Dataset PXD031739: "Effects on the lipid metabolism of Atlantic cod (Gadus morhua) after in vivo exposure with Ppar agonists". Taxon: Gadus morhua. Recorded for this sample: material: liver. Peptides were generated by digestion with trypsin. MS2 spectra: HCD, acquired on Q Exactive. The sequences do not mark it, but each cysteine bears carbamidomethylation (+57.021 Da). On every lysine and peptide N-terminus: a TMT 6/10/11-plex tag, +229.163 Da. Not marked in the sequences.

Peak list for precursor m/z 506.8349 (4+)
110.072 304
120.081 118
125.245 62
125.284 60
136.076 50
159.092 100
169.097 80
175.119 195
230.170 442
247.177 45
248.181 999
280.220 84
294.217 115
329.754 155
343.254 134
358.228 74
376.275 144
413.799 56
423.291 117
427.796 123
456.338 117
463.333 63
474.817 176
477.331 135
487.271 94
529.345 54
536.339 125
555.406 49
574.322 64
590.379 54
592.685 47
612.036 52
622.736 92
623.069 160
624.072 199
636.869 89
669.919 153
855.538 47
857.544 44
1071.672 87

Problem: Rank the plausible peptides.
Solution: KVPAVPESLLKR, confident

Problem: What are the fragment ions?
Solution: 175.119 y1 | 230.170 tag ion | 294.217 b1++ | 423.291 y5++ | 427.796 b4++ | 477.331 b5++ | 536.339 y7++ | 590.379 b7++ | 669.919 y10++ | 1071.672 y7